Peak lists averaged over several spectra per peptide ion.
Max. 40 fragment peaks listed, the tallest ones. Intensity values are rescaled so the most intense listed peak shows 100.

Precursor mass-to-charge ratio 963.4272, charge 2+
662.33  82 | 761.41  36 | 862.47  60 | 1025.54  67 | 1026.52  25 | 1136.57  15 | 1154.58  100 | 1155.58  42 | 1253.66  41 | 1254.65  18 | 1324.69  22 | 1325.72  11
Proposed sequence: SLNDGDAVEYTVGSGNDGR
Estimated probability: 0.90
Mods: none | Formula: C77H120N24O34 | Bond coverage: 7 of 18 | Residues whose order the peaks leave open: S1-D6, G13-R19
Peak annotations: 662.33 (y7) | 761.41 (y8) | 862.47 (y9) | 1025.54 (y10) | 1026.52 (y10 M+1) | 1136.57 (y11-H2O) | 1154.58 (y11) | 1155.58 (y11 M+1) | 1253.66 (y12) | 1254.65 (y12 M+1) | 1324.69 (y13) | 1325.72 (y13 M+1)

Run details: The sample under study is from Zea mays. Acquired with HCD fragmentation. MS2 resolution: low (0.5 m/z tolerance).